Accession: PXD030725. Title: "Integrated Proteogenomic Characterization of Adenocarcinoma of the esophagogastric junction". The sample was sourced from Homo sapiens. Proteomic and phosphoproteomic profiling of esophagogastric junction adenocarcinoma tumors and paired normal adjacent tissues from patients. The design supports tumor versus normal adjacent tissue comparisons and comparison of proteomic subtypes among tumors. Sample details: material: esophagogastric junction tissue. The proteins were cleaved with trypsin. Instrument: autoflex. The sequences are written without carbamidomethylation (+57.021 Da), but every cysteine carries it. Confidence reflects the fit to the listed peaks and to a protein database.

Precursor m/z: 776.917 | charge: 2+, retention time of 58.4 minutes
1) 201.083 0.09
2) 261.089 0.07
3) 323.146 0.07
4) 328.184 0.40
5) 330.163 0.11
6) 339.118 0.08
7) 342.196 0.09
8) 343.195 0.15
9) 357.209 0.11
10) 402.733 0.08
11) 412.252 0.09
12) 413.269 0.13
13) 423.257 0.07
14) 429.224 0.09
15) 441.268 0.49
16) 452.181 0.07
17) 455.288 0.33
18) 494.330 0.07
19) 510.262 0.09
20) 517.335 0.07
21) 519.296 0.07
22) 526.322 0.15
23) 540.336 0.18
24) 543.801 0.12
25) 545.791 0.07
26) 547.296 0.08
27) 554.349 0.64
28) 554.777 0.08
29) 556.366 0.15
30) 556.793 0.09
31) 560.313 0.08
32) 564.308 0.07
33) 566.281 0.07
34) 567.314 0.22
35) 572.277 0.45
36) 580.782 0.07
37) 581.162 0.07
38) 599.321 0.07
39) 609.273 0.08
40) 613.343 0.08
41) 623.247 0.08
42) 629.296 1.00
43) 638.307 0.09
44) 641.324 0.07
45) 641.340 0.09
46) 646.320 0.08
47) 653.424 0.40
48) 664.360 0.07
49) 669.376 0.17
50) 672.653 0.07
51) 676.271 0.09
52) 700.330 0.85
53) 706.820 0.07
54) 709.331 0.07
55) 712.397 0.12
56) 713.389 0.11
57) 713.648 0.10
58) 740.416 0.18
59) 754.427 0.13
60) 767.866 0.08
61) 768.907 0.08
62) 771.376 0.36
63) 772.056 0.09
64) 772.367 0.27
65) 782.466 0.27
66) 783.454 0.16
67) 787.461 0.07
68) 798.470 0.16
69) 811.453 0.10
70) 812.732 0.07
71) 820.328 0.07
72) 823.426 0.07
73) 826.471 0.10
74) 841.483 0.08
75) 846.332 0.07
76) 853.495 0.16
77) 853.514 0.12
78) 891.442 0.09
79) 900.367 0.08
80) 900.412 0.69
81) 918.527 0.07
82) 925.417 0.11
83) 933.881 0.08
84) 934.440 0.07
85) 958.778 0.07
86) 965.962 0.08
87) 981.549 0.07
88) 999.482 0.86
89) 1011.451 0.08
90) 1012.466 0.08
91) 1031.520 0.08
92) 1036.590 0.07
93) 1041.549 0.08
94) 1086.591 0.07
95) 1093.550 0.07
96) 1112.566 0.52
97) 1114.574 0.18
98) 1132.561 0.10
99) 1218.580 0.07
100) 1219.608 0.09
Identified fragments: 572.28 -> y5, 629.30 -> y6, 700.33 -> y7, 771.38 -> y8, 900.41 -> y9, 999.48 -> y10, 1112.57 -> y11, 556.79 -> y11^2+, 328.18 -> b3, 441.27 -> b4, 554.35 -> b5, 653.42 -> b6, 782.47 -> b7, 853.50 -> b8, 981.55 -> b10, 423.26 -> b4-H2O
Best hit: IVDLLVEAAGPGQDR
ID confidence: 0.99
Also possible: none
Modifications: none; Calculated mass: 1551.8257 Da; Bond coverage: 8 of 14; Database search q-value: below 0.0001; Protein: Cytosolic endo-beta-N-acetylglucosaminidase (ENGASE, Q8NFI3); Location: 697-711; Residues whose order the peaks leave open: I1-D3, P11-R15